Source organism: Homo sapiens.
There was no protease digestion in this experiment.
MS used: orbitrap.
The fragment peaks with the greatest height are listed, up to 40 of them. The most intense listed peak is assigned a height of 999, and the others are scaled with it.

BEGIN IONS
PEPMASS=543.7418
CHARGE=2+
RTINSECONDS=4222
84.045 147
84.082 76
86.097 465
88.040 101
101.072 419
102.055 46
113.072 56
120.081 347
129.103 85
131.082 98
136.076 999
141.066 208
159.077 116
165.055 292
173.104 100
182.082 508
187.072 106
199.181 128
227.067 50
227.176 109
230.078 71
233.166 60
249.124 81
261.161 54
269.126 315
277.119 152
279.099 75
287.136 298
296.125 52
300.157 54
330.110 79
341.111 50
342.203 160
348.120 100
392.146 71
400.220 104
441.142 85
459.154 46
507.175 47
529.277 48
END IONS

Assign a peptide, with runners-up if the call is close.
GTQLFEDNY
Estimated probability: 0.99

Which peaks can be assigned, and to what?
mz,ion
136.076,imm Y
182.082,y1
86.097,imm L/I
101.072,imm Q
120.081,imm F
269.126,b3-H2O
287.136,b3
141.066,b2-H2O
277.119,int FE
84.045,imm E-H2O
159.077,b2
400.220,b4
88.040,imm D
131.082,a2
249.124,int FE-CO
279.099,y2-NH3
392.146,int FED
230.078,int DN
233.166,int LF-CO
261.161,int LF
296.125,y2
529.277,b5-H2O
102.055,imm E

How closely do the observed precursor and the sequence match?
Using the theoretical m/z of 543.7406, one obtains an error of +2.3 ppm.

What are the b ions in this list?
b2, b3 and b4.

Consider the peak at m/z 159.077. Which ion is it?
The peak at m/z 159.077 is the ion b2, which here means the first 2 residues (GT), charge 1+.